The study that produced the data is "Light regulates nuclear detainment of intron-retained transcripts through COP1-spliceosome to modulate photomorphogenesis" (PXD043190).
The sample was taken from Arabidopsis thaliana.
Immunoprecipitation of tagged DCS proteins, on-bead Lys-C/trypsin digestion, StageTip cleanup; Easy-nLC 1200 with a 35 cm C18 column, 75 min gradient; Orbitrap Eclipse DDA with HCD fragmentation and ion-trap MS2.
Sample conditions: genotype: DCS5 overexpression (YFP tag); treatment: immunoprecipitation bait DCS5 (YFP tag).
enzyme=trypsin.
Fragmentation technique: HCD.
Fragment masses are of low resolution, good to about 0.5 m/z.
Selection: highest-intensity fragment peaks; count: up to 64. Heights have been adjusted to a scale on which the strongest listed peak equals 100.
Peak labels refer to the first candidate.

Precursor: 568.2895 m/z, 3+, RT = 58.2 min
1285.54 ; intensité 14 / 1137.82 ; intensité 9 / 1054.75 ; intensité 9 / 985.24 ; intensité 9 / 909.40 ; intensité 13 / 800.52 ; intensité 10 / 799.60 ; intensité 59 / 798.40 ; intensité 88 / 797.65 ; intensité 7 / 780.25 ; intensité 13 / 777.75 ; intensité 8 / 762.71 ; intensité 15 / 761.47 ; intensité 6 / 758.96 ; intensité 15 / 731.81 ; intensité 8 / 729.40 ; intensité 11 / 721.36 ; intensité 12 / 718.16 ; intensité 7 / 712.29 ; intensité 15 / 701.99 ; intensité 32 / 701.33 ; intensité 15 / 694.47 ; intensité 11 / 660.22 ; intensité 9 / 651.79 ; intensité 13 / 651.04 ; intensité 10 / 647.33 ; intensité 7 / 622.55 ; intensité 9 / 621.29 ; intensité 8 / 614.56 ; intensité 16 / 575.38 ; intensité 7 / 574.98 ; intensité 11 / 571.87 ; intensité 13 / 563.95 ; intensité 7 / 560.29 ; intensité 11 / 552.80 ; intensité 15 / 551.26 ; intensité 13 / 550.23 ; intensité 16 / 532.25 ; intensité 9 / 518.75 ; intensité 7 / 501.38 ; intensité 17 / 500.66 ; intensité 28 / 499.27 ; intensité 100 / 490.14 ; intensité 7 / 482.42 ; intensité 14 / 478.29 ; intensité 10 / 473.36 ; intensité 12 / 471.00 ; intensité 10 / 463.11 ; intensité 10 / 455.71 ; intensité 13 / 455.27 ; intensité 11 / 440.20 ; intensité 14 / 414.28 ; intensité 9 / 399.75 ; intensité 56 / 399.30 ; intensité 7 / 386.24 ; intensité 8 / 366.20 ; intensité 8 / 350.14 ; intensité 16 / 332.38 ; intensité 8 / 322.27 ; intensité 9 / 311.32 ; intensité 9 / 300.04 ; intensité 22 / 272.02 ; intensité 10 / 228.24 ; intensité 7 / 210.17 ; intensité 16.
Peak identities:
499.27,y4
798.40,y7
799.60,y7 isotope
399.75,y7(2+)
550.23,b4
350.14,b2
701.33,y6
651.79,b12(2+)
909.40,y8-17
532.25,b4-18
490.14,y9-18(2+)
518.75,y10-18(2+)
761.47,y14-18(2+)
Match: YWLSVGAQPSDPVQR
How sure: 99%
Elemental formula: C77H115N21O23; Theoretical neutral mass: 1701.8475 Da; Bonds covered: 6 of 14; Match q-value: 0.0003; Residues the ladder does not order: Y1-W2, L3-S4, V5-Q8, S10-D11, V13-R15